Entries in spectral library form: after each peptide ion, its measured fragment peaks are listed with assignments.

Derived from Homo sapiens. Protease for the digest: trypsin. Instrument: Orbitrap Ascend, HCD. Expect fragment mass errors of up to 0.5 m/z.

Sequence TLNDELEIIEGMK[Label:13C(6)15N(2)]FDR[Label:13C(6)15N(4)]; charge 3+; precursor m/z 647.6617
155.1 168
167.0 113
175.1 119
185.1 263 y1
187.1 999 a2
199.1 123
213.0 223
215.1 303 b2
223.1 146
228.2 128
230.0 258
233.1 192
235.1 111
243.1 238
245.0 154
251.2 167
261.2 131
268.1 142
282.1 111
301.1 117
342.1 201
346.2 175
356.2 146
359.2 261
369.2 151
372.2 118
375.1 138
381.3 112
429.3 124
435.2 170
447.2 166 y3
471.1 115
477.4 168
487.2 127
506.2 125
507.2 172 y8++
509.3 116
514.2 231
520.3 133
534.3 202
542.5 156
544.2 125
546.4 111
548.3 523
549.4 142
563.9 194 y9++
570.3 118
584.4 164
590.8 127
594.3 120
601.2 174
615.4 221
616.3 364
617.4 178
619.5 140
623.5 295
628.4 174 y10++
635.4 219
645.3 150
652.4 203
671.5 121
672.5 140
673.5 119
675.8 138
684.8 195
714.5 169 y5
718.5 147
735.4 114
736.6 208
749.5 115 y12++
750.6 195
753.5 114
754.6 121
756.2 154
770.5 158
771.5 383 y6
782.4 224
783.5 197
784.4 142
804.6 136
807.0 110 y13++
815.5 115 b7
816.5 111
833.6 127
844.5 143
847.6 116
855.5 127
863.8 575 y14++
864.6 132
865.6 267
897.5 165
900.5 360 y7
947.6 110
994.6 154
1013.5 483 y8
1104.7 148
1125.7 143
1126.7 367 y9
1255.7 229 y10
1368.8 119 y11
Match probability: 0.99

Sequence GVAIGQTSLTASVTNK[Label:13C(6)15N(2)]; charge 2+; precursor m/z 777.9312
136.1 72
137.1 88 y1-H2O
155.1 67 y1
157.1 217 b2
167.3 50
169.1 91
171.0 58
175.2 63
181.1 45
183.2 50
185.1 153
186.1 44
187.0 108
199.1 108
214.1 80
215.1 94
216.0 49
228.0 252 b3
232.1 95
242.2 60
244.1 44
249.1 45
257.2 55
260.1 82
277.1 44
299.1 56
300.2 57
312.0 56
313.2 70 a4
330.0 67
341.1 86 b4
348.1 83
370.2 153 y3
375.9 52
377.3 44
381.2 46
400.2 63
411.3 48
413.2 51
415.2 185
419.2 62
447.2 54
463.2 50
469.4 73 y4
485.3 44
490.2 100
500.3 100
509.3 86 b6-NH3
520.3 43
523.2 46
524.4 51
530.3 52
543.6 47
545.9 57
556.3 132 y5
557.3 56 y5 isotope
570.4 49
590.2 74
598.4 66
599.2 48
605.4 49
609.4 46
627.5 105 y6 or b7
631.3 48
639.2 55
648.3 156
657.4 52
659.4 83
661.6 51
663.4 63
696.5 47
697.3 46
707.5 54
724.4 53
725.4 67
728.5 154 y7
742.4 44
760.0 74
769.4 81
770.5 45
809.5 67 b9-H2O
818.7 63
821.6 62
841.6 77 y8
849.5 327
854.9 60
928.5 229 y9 or b10
948.5 139
958.5 57
1029.6 268 y10
1049.8 47
1111.6 134
1157.7 114 y11
1196.7 48 y12-H2O
1197.7 61 y12-NH3
1198.6 141
1214.6 490 y12
1295.7 999
1296.8 86
1327.7 58 y13
Match probability: 0.99

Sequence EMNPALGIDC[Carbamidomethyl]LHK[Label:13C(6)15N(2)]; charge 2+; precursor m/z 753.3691
136.0 38
137.2 71 y1-H2O
141.2 76
143.1 39
167.0 173
169.1 101
177.2 58
185.1 147
195.1 70
212.1 117
215.0 109
233.0 242 a2
243.1 105 b2-H2O
246.1 38
252.2 37
261.1 157 b2
266.1 86
274.1 88 y2-H2O
282.1 121
283.1 114
290.2 51
292.1 192 y2
312.1 40
327.4 35
330.1 40
331.1 79
339.1 50
357.1 286 b3-H2O
358.1 38
370.8 37
375.2 142 b3
379.1 38
396.1 48
397.2 46
401.2 86
402.2 53
405.3 49 y3
411.2 57
424.3 42
425.3 63
426.2 56
452.3 37
454.2 171 b4-H2O
455.2 39
459.2 39
472.3 41 b4
482.2 90 y8++
497.2 66
508.2 50
515.3 44 a5
517.6 36
525.2 164 b5-H2O
526.2 118
543.3 80 b5
544.2 44
549.5 36
557.3 43
559.3 36
564.6 37
565.4 283 y4
566.3 398 y10++
567.2 57
598.5 36
605.7 40
614.7 64
623.4 92 y11++
630.4 38
638.1 41
639.2 53 b6-NH3
656.3 52 b6
668.3 143
680.4 192 y5
696.4 128 b7-NH3
699.6 40
714.4 89
725.3 54
727.5 44
735.5 64
749.5 46
781.4 44
793.5 142 y6
799.1 39
809.5 65 b8-NH3
832.5 115 y7-H2O
840.6 39
850.5 999 y7
945.5 38 y8-H2O
949.6 44
963.6 492 y8
964.4 74
977.5 87
995.6 47
1034.6 260 y9
1113.6 73 y10-H2O
1131.0 42
1131.6 918 y10
1133.0 68
1227.6 35 y11-H2O
1245.7 100 y11
1387.7 36
Match probability: 0.99

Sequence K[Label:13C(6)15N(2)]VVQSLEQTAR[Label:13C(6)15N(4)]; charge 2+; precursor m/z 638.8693
129.1 133
136.0 41
137.1 480
143.1 101
144.1 42
147.1 69
166.9 42
173.1 65
185.2 69 y1
189.1 39
190.1 45
214.1 52
224.0 39
228.1 50
236.2 79 b2
242.0 69
243.2 47
250.9 49
253.6 60
299.2 59
302.0 45
317.2 127 b3-H2O
331.1 56
333.0 52
335.1 54
339.1 63
357.2 122 y3
372.6 64
375.4 65
395.9 38
405.1 50
421.2 56
423.2 59
445.2 69
446.8 46
449.6 43
457.9 94
459.6 50
466.1 60
471.8 57
480.1 68
485.4 40 y4
487.2 59
492.2 46
504.3 52
508.0 63
513.6 64
519.8 47
521.3 51
522.6 56
525.4 63
532.9 50
533.8 97
544.2 96
547.3 55
551.2 50
557.0 60
562.0 40
563.0 49
565.0 73
580.5 67
588.1 52
596.3 81 y5-H2O
603.0 45
609.4 44
614.5 101 y5
616.9 59
629.9 173 precursor-H2O++
630.5 53
663.7 57
665.2 63
673.4 60
692.5 48
693.5 61
718.3 42
727.5 64 y6
763.5 40
778.6 39
795.6 41
808.5 41
814.5 664 y7
824.4 47
866.4 75
888.4 38
902.7 47 b8-H2O
911.6 39
916.4 63
925.5 144 y8-NH3
932.5 41
942.6 461 y8
943.5 43 y8 isotope
988.8 41
995.7 60
1016.3 42
1026.5 42
1041.6 999 y9
1042.8 87
1047.5 45
1130.4 47
1140.7 220 y10
Match probability: 0.99

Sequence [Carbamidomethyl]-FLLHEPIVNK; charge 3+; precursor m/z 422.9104
129.1 428 y1-H2O
130.1 246
132.0 600
136.1 437
137.1 315
143.1 137
147.1 240 y1
155.1 180
157.1 305
159.0 103
175.1 124
177.0 999 a1
183.1 242
185.1 439
187.1 210
188.1 97
192.1 155
197.1 126
199.2 118
200.1 267
201.1 164
209.0 138
211.1 168
212.2 95
215.2 103
221.1 110
223.1 105
226.1 241
229.1 165
234.1 115
237.1 150
239.1 99
244.1 160
245.1 246
249.1 156
251.1 279
252.1 159
254.1 270
261.2 371 y2
267.2 266
268.1 100
270.4 102
272.0 101
284.4 210
285.5 154
288.3 100
290.1 345 a2
310.2 102
313.2 121
318.2 238 b2
324.3 131
325.3 102
326.5 104
339.2 94
341.3 131
343.1 144
346.3 141
352.1 108
356.6 124
360.2 270 y3
364.2 156
371.0 201
379.2 122
380.2 209
387.2 101
389.2 104
397.5 100
402.2 113
405.4 116
412.2 182
418.6 250
430.1 110
431.2 167 b3
444.6 101
458.4 110
462.8 196
466.3 141
473.4 109 y4
475.2 122 y8++
477.2 154
488.3 240
503.3 161
504.4 104
505.3 140
513.3 149
523.6 126
525.3 130
526.4 111
531.8 96 y9++
542.0 147
568.3 159 b4
570.4 590 y5
615.4 115
616.5 111
617.4 271
625.3 236
681.4 200
699.4 111 y6
712.4 665
811.5 380
Match probability: 0.90

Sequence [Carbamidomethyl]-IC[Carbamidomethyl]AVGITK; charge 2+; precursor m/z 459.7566
120.0 60
129.1 123 y1-H2O
130.0 78
133.1 60
136.1 141
137.0 85
141.2 54
143.1 999 a1
145.0 44
147.1 83 y1
155.0 42
157.0 44
159.1 40
169.1 61
173.1 97
175.1 74
185.1 92
187.1 41
188.1 73
199.1 49
200.0 58
201.1 78
212.1 44
214.1 40
228.1 61
230.2 45 y2-H2O
232.0 52
240.1 73
248.1 239 y2
254.2 43
258.1 83
260.1 43
266.1 41
272.1 41
284.2 53
286.1 47
289.2 50
296.1 44
297.1 82
299.3 43
303.1 60 a2
306.1 42
311.2 40
312.1 45
313.2 65 b2-H2O
325.1 59
327.5 38
331.1 129 b2
332.1 41
333.1 49
339.1 42
341.2 40
342.1 50
348.3 41
357.2 54
361.3 59 y3
368.3 55
369.1 56
371.2 43
374.4 45
380.5 67
388.2 110
393.1 46
396.2 39
399.9 109
402.2 125 b3
407.5 41
408.7 52
412.4 92
418.3 224 y4
425.4 38
428.3 41
429.9 46
436.1 49
437.2 46
442.2 101
450.8 62
456.3 45
473.2 95
501.2 62 b4
506.4 67
508.3 39
514.5 51
517.4 194 y5
541.4 39
558.3 62 b5
563.9 43
588.4 403 y6
589.3 43 y6 isotope
592.5 40
605.4 69
611.4 106
640.4 48
654.4 112
691.3 54
718.6 108
724.6 43
748.5 659 y7
760.5 163
790.5 37
Match probability: 0.85